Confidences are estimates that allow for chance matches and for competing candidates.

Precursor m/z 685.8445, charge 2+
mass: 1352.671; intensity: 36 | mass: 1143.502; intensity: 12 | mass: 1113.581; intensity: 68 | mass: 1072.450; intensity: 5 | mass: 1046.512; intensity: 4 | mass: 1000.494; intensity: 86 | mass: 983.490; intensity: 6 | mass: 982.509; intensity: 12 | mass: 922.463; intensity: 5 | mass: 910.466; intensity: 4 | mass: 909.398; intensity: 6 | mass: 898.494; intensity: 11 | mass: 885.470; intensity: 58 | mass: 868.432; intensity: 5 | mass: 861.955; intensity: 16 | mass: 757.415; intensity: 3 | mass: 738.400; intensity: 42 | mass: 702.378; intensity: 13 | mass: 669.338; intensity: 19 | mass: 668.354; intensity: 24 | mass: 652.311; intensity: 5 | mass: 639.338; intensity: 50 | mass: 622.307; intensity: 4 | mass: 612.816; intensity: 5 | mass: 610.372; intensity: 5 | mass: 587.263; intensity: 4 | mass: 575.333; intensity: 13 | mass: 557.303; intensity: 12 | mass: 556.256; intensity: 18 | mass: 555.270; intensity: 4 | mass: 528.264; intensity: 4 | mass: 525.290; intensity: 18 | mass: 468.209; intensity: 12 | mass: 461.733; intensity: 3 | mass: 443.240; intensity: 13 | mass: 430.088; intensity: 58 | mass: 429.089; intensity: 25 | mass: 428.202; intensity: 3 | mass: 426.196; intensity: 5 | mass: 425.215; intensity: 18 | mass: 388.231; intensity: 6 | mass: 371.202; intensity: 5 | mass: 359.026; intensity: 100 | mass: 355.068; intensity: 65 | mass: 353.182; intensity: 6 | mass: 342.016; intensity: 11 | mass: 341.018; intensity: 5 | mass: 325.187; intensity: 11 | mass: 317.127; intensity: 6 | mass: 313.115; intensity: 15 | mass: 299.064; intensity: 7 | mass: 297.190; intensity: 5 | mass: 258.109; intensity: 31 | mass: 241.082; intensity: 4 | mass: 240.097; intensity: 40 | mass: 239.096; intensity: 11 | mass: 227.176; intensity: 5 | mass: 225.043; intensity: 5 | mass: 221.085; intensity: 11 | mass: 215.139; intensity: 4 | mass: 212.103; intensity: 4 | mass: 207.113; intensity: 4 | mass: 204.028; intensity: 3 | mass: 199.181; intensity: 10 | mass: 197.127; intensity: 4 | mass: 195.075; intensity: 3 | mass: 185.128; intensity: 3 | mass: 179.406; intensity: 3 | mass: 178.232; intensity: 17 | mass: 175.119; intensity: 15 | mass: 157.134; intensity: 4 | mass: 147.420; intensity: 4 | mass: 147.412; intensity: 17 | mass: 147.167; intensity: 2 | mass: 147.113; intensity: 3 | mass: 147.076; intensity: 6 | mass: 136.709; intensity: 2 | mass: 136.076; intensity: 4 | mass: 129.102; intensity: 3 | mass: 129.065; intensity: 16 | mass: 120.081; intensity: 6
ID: EQLDFVNHNVR
How sure: 99%
Other possibilities: nothing close
Elemental formula: C59H91N19O19
Monoisotopic mass: 1369.6739 Da
Precursor mass error: +0.4 ppm
Backbone bonds with an ion: 8 of 10
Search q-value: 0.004
Precursor neutral mass: 1369.674 Da
Cleavage: one end was not made by the enzyme
Marked peaks:
175.119	y1
388.231	y3
525.290	y4
639.338	y5
738.400	y6
885.470	y7
443.240	y7++
1000.494	y8
1113.581	y9
258.109	b2
371.202	y3-NH3
622.307	y5-NH3
612.816	y10-NH3++
240.097	b2-H2O
241.082	b2-NH3
353.182	b3-H2O
468.209	b4-H2O
120.081	imm(F)

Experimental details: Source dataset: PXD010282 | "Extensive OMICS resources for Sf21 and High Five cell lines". Species listed for the study: Spodoptera frugiperda and Trichoplusia ni. Conditions of this sample: strain: High Five; material: cells; extract: tryptic peptides, high pH reversed-phase prefractionated; method: MaxQuant Andromeda peak list, HCD FTMS. Proteins were proteolysed with trypsin. Fragments with a clear isotope pattern were recalculated as singly charged ions.